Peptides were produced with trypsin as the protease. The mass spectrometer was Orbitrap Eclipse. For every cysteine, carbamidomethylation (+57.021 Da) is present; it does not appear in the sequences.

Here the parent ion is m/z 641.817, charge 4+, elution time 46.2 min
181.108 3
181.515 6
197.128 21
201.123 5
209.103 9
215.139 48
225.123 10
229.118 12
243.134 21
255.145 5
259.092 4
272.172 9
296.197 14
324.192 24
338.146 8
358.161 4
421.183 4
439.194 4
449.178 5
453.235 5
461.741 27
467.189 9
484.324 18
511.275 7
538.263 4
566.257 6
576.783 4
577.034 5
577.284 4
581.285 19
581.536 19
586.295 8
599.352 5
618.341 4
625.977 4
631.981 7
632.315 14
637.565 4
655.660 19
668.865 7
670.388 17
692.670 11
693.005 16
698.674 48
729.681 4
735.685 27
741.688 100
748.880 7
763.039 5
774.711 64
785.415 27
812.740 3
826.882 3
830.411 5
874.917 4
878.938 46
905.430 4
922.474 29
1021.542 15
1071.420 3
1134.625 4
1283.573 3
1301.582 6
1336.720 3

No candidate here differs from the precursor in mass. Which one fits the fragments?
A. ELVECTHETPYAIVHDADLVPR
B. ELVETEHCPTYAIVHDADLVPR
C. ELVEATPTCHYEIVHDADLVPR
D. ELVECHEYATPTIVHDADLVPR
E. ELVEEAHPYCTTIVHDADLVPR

E (ELVEEAHPYCTTIVHDADLVPR). Matched b and y ions per candidate: 14 for A, 14 for B, 15 for C, 15 for D and 24 for E.

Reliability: 99%
Assignments: y2 = 272.172, y4 = 484.324, y5 = 599.352, y6 = 670.388, y7 = 785.415, y8 = 922.474, y8++ = 461.741, y9 = 1021.542, y9++ = 511.275, y10 = 1134.625, y11++ = 618.341, y12 = 1336.720, y12++ = 668.865, y13++ = 748.880, y14++ = 830.411, y15++ = 878.938, y15+++ = 586.295, y16+++ = 631.981, y17+++ = 655.660, y18+++ = 698.674, y19+++ = 741.688, y20+++ = 774.711, y20++++ = 581.285, b2 = 243.134, b8 = 905.430, y2-NH3 = 255.145, b2-H2O = 225.123, b3-H2O = 324.192, b4-H2O = 453.235, a2 = 215.139, precursor-NH3++++ = 637.565, internal AH-CO = 181.108, internal VP = 197.128, internal VE-CO = 201.123, internal AH = 209.103, internal VE = 229.118, internal EE = 259.092, internal EAH = 338.146, internal VEE = 358.161, internal EEAH = 467.189, y20++++ isotope = 581.536, y16+++ isotope = 632.315